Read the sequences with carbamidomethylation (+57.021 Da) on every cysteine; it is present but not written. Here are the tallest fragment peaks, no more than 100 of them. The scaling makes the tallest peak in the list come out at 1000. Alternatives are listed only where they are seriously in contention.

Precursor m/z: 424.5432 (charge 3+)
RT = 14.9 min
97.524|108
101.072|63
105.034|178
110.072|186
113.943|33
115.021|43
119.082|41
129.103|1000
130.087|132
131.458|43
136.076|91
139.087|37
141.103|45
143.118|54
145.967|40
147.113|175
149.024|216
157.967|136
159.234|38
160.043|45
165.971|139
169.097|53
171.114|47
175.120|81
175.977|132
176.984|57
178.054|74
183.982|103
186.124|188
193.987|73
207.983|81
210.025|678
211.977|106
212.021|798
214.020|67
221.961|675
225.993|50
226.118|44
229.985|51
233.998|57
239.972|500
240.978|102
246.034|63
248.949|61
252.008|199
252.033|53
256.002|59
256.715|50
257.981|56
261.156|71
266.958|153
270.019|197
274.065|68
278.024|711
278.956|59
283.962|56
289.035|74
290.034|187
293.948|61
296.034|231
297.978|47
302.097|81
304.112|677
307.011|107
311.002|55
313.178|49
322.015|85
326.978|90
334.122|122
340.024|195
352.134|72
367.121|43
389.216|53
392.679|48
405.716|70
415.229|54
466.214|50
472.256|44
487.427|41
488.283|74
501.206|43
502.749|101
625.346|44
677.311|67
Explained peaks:
m/z 129.103: y1-H2O+
m/z 186.124: b2+
m/z 110.072: Imm-H
m/z 147.113: y1+
m/z 130.087: y1-NH3+
m/z 488.283: y4+
m/z 261.156: y2+
m/z 405.716: y7++
m/z 101.072: Imm-Q
m/z 169.097: b2-NH3+
m/z 389.216: y3+
m/z 313.178: y5++
m/z 392.679: b7++
m/z 625.346: y5+
m/z 501.206: b5-H2O+
Call: GKEM[+15.9949]GQHVQNK (probable)
Mods: oxidation on M4
Molecular formula: C51H86N18O18S
Theoretical neutral mass: 1270.6088 Da
Species: Arabidopsis thaliana
Measured neutral mass: 1270.608 Da

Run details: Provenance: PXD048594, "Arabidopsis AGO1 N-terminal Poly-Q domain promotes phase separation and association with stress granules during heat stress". The sample was obtained from Arabidopsis thaliana. Sample details: material: seedlings, GFP immunoprecipitate. Protease for the digest: trypsin. MS/MS acquired on Q Exactive Plus.